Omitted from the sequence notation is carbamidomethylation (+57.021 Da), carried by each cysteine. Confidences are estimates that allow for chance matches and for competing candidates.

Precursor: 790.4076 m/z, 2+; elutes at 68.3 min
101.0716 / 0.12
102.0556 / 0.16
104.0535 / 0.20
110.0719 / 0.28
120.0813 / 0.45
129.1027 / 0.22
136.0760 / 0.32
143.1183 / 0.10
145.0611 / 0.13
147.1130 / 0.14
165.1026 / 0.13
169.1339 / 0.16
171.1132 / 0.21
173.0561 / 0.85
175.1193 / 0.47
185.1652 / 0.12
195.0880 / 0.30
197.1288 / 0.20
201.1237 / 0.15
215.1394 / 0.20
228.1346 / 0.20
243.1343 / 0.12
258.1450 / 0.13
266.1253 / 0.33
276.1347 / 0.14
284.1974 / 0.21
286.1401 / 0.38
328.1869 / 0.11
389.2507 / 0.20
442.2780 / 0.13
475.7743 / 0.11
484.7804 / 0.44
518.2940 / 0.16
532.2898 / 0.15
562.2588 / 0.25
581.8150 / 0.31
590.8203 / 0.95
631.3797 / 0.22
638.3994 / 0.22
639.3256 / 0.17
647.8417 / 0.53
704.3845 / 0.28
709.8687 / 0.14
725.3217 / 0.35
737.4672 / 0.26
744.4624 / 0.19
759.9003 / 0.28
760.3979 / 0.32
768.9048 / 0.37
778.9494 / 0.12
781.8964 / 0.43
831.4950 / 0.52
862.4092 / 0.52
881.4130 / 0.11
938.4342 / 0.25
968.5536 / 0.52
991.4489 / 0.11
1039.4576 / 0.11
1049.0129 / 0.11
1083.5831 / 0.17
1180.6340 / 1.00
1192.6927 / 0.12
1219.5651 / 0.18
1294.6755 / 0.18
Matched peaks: 102.0556 -> Imm-E, 110.0719 -> Imm-H, 145.0611 -> a1, 173.0561 -> b1, 175.1193 -> y1, 197.1288 -> int. TL-H2O, 201.1237 -> int. SI, 215.1394 -> int. TL, 228.1346 -> int. IN, 243.1343 -> int. IE, 258.1450 -> a2, 286.1401 -> b2, 389.2507 -> y3, 475.7743 -> y8-H2O++, 484.7804 -> y8++, 518.2940 -> y4, 581.8150 -> y10-H2O++, 590.8203 -> y10++, 631.3797 -> y5, 639.3256 -> y11-NH3++, 647.8417 -> y11++, 704.3845 -> y12++, 744.4624 -> y6, 781.8964 -> prec-NH3++, 831.4950 -> y7, 968.5536 -> y8, 1083.5831 -> y9, 1180.6340 -> y10, 1294.6755 -> y11
Shortlist: {"[+43.0058]-EINPDHSIIETLR": 0.99}
Modified residues: carbamylation on the N-terminus | Formula: C67H110N20O24 | Mass error: +0.3 ppm | Intensity explained: 57% | Bonds covered: 11 of 12 | Source protein: Heat shock protein HSP 90-alpha (HSP90AA1, P07900) | Species: Homo sapiens | Neutral mass: 1578.801 Da

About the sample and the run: Sample origin: Homo sapiens. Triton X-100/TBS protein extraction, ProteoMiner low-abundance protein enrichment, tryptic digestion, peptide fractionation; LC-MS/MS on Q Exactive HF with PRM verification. Sample details: material: bladder tissue; method: LC-MS/MS, Q Exactive HF. How were the ions fragmented? By HCD.